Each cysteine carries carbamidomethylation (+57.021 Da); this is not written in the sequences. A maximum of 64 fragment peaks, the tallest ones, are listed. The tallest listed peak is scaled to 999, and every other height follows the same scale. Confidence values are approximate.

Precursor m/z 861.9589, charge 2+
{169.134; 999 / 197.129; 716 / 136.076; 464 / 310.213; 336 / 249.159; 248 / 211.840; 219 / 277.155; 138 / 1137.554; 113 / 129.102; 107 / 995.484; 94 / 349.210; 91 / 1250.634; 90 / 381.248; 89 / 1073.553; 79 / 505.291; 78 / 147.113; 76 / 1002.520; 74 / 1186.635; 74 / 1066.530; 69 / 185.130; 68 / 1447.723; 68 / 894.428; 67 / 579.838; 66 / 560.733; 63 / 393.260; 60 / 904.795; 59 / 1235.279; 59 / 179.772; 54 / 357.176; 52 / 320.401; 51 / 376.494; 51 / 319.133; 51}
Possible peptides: {"YLPVLAATNM(ox)QGVTTK": "99%"}
Modifications: oxidation on M10; Formula: C76H127N19O24S; Calculated mass: 1721.9022 Da; Matched intensity: 46%; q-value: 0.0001; From protein: ABC-type transporter, periplasmic component: HAAT family (H16_A3630, Q0K5N4); Measured neutral mass: 1721.903 Da
Ions assigned: 136.076 immonium Y | 310.213 internal-LPV | 249.159 a2 | 277.155 b2 | 1137.554 y11 | 129.102 y1-H2O | 995.484 y9 | 349.210 y3 | 1250.634 y12 | 381.248 internal-PVLA | 1073.553 b10-NH3 | 505.291 y5 | 147.113 y1 | 1002.520 y10-CH4SO | 1186.635 y12-CH4SO | 1066.530 y10 | 894.428 y8

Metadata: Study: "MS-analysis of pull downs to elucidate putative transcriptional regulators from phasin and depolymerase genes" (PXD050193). Species sampled: Cupriavidus necator H16. Sample details: strain: Re2058/pCB113 (derived from H16); material: promoter pull-down eluate from crude protein extract; medium: mineral salts medium with canola oil and urea; treatment: promoter DNA pull-down. The proteins had been digested by trypsin. Tandem mass spectra were obtained on Q Exactive HF. Fragment m/z values are singly charged equivalents where a charge could be assigned, and as recorded otherwise.